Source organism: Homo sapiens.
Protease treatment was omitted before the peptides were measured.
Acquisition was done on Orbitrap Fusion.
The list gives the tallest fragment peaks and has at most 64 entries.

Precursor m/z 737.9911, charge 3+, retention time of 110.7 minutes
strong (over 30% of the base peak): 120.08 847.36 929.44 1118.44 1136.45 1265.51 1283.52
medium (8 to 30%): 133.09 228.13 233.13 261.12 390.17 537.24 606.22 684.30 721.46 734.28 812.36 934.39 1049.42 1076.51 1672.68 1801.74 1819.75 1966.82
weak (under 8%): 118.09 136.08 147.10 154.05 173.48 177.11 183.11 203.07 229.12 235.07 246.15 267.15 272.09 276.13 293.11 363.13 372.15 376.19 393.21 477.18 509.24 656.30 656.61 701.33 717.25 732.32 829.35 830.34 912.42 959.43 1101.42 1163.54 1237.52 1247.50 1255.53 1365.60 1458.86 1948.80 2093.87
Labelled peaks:
118.09  y1 +V
246.15  y2 +Q
393.21  y3 +F
929.44  y7
1076.51  y8 +F
1163.54  y9 +S
1365.60  y11 +SD
235.07  b2 +SM[+15.9949]
363.13  b3 +Q
477.18  b4 +N
606.22  b5 +E
734.28  b6 +Q
847.36  b7 +L
934.39  b8 +S
1049.42  b9 +D
1136.45  b10 +S
1283.52  b11 +F
1672.68  b14 +PYE
1819.75  b15 +F
1966.82  b16 +F
228.13  y2-H2O
229.12  y2-NH3
376.19  y3-NH3
912.42  y7-NH3
717.25  b6-NH3
829.35  b7-H2O
830.34  b7-NH3
1118.44  b10-H2O
1265.51  b11-H2O
1801.74  b15-H2O
1948.80  b16-H2O
1255.53  a11
732.32  p-NH3+++
203.07  internal-SD
233.13  internal-PY-CO
261.12  internal-PY
276.13  internal-FQ
293.11  internal-YE
372.15  internal-QNE
390.17  internal-PYE
537.24  internal-FPYE
684.30  internal-PYEFF
812.36  internal-PYEFFQ
120.08  F immonium
136.08  Y immonium
First choice: SM[+15.9949]QNEQLSDSFPYEFFQV
Assignment confidence: high, 99%
Not ruled out: nothing close
Modified residues: oxidation on M2
Theoretical neutral mass: 2210.9467 Da
Error: +2.2 ppm
Bonds covered: 14 of 17
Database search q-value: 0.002
Source protein: Proto-oncogene c-Rel (REL, Q04864)
Protein positions: 602-619
Taxon: Homo sapiens